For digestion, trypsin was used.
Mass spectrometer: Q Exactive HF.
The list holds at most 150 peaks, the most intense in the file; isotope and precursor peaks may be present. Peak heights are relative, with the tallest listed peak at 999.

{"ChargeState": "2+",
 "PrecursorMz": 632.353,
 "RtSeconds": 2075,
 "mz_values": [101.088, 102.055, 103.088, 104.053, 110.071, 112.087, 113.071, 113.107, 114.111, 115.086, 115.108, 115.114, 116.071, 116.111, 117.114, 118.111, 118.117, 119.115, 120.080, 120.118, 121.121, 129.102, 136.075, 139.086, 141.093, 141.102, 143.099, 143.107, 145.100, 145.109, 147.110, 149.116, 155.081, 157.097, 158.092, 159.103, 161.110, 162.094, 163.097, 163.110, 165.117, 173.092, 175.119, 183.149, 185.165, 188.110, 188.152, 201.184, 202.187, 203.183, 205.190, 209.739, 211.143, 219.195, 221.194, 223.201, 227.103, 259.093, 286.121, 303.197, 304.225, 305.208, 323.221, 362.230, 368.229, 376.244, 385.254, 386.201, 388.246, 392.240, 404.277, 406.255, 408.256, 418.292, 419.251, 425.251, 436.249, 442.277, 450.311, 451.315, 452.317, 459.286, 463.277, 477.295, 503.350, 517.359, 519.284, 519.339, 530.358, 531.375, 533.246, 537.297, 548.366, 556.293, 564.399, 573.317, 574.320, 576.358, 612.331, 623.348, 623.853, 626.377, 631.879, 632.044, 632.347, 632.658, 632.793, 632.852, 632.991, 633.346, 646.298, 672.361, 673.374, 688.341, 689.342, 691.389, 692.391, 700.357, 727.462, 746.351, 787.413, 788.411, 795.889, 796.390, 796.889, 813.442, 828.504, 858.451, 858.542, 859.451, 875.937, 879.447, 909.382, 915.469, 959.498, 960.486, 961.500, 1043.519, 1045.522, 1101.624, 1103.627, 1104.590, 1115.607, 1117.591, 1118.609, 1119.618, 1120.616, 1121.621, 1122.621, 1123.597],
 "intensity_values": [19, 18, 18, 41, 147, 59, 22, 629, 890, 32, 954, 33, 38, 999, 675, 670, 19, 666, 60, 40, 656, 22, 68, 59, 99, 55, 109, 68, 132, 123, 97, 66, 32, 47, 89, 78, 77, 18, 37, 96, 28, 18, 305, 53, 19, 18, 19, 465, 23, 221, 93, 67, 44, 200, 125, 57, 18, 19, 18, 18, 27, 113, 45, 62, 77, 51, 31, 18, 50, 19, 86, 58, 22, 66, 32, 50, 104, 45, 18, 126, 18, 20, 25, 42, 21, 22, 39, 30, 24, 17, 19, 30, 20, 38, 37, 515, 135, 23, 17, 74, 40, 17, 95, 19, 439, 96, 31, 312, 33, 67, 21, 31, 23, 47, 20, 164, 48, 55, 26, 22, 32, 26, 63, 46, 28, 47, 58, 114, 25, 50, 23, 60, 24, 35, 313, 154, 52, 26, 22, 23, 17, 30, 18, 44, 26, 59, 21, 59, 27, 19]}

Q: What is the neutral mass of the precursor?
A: Multiplying (m/z − 1.00728) by 2 gives a neutral mass of 1262.691 Da.

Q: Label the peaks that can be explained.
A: 104.053 = Imm-M, 112.087 = Imm-R-NH3, 113.107 = reporter, 114.111 = reporter, 115.108 = reporter, 115.114 = reporter, 116.111 = reporter, 117.114 = reporter, 118.111 = reporter, 118.117 = reporter, 119.115 = reporter, 120.118 = reporter, 121.121 = reporter, 158.092 = y1-NH3, 175.119 = y1, 286.121 = internal MGP, 368.229 = y3-NH3, 385.254 = y3, 406.255 = b1, 425.251 = y4-NH3, 442.277 = y4, 459.286 = b2-H2O, 477.295 = b2, 548.366 = a3, 556.293 = y5-NH3, 573.317 = y5, 574.320 = y5 isotope, 576.358 = b3, 623.348 = parent-H2O++, 623.853 = parent-H2O++ isotope, 673.374 = b4-H2O, 688.341 = y6, 689.342 = y6 isotope, 691.389 = b4, 692.391 = b4 isotope, 787.413 = y7, 788.411 = y7 isotope, 858.451 = y8, 859.451 = y8 isotope, 879.447 = b6

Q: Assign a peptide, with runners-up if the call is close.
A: [iTRAQ8plex]-TAVDMGPLR (0.99)

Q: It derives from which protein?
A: ATP synthase epsilon chain, chloroplastic (atpE, P69443), residues 42 to 50; it is shared, with other genes numbering 6.